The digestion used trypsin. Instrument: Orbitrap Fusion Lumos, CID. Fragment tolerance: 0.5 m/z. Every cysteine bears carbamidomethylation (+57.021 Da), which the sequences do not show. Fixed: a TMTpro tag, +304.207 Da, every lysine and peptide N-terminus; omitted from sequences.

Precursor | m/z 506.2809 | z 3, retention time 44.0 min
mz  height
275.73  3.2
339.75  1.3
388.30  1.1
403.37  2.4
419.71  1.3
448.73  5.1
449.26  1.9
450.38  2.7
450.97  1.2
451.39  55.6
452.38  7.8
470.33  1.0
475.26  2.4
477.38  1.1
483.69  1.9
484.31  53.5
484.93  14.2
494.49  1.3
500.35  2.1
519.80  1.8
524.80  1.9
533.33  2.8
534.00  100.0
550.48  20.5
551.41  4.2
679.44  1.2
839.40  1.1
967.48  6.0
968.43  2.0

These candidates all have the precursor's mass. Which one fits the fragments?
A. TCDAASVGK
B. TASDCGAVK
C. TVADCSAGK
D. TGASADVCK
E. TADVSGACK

The answer is TASDCGAVK, option B.

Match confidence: 99%
Fragment matches:
b8²⁺: 534.00
y1: 451.39
b7²⁺: 484.31
y2: 550.48
y1 13C: 452.38
b7: 967.48
b6²⁺: 448.73
y2 13C: 551.41
y2²⁺: 275.73
y2-NH3: 533.33
b7-H2O²⁺: 475.26
parent-H2O³⁺: 500.35
b7 13C: 968.43
b4: 679.44
b2: 477.38
b5: 839.40